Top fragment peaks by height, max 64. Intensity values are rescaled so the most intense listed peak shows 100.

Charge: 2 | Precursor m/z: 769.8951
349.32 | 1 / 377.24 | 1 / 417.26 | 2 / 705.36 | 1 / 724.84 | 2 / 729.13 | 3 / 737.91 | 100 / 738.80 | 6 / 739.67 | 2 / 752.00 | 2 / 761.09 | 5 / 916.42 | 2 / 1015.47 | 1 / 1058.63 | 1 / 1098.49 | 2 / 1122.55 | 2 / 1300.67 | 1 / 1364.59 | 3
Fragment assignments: {"b1+": 377.24, "y3+": 417.26, "precursor-H2O++": 761.09, "b8+": 1122.55, "b10+": 1364.59}
Plausible peptides:
1. [TMT6plex]-FM[Oxidation]VANNAELER (90%)
Modified residues: a TMT 6/10/11-plex tag on the N-terminus and oxidation on M2; Molecular formula: C63[13C]4H108N17[15N]O21S; Calculated mass: 1537.7762 Da; Share of listed intensity explained: 9%; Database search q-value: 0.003; Taxon: Escherichia coli; Order not fixed by the main ion series: M2-E8, L9-E10

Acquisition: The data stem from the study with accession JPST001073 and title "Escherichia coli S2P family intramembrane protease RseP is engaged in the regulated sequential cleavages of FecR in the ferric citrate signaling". Material from Escherichia coli was analysed. Recorded for this sample: strain: K-12 ΔrseA ΔrseP (KK377); material: cells; extract: membrane fraction; medium: L broth with 0.4% glucose, 1 mM IPTG, 1 mM cAMP; time: mid-log phase; method: TMT 6-plex, SPS-MS3, Orbitrap Fusion Lumos, CID ion trap MS2; tmt channels: RseP wild type and RseP(E23Q) mutant, 3 replicates each. The digestion used trypsin. Expect fragment mass errors of up to 0.5 m/z.